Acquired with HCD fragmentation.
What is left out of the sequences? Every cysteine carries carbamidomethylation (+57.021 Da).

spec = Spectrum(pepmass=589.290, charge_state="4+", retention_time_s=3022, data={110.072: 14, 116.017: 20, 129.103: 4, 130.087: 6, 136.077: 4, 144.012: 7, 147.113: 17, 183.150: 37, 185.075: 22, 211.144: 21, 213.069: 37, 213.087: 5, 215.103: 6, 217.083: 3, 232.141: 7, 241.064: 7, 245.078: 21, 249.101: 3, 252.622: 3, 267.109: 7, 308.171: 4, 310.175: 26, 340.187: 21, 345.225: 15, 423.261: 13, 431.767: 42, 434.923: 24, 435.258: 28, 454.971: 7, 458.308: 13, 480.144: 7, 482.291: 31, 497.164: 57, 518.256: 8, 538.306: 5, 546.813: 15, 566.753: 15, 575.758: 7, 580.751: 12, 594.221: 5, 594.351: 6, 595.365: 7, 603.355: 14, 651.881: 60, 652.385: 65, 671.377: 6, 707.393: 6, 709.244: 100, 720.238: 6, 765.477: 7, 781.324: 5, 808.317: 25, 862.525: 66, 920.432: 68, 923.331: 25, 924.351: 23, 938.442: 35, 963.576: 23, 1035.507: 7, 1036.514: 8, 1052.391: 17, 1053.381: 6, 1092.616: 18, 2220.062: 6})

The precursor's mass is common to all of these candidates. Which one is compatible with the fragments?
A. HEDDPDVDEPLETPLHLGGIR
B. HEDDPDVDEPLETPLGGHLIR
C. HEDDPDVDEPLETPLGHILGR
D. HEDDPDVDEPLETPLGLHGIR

C. Matched ions (b and y): 19 for A, 19 for B, 22 for C and 20 for D.

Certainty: high
Peak identities:
110.072  imm. H
183.150  int PL-CO
211.144  int PL
213.087  int DP
215.103  int DV
217.083  int ED-CO
232.141  y2
245.078  int ED
249.101  b2-H2O
267.109  b2
308.171  int LGH
340.187  int EPL
345.225  y3
431.767  y8 2+
434.923  y12 3+
435.258  y12 3+ iso1
458.308  y4
482.291  y9 2+
497.164  b4
546.813  y10 2+
594.221  b5
594.351  y11-H2O 2+
595.365  y5
603.355  y11 2+
651.881  y12 2+
652.385  y6
707.393  y13-H2O 2+
709.244  b6
765.477  y7
808.317  b7
862.525  y8
923.331  b8
963.576  y9
1035.507  y19-H2O 2+
1052.391  b9
1092.616  y10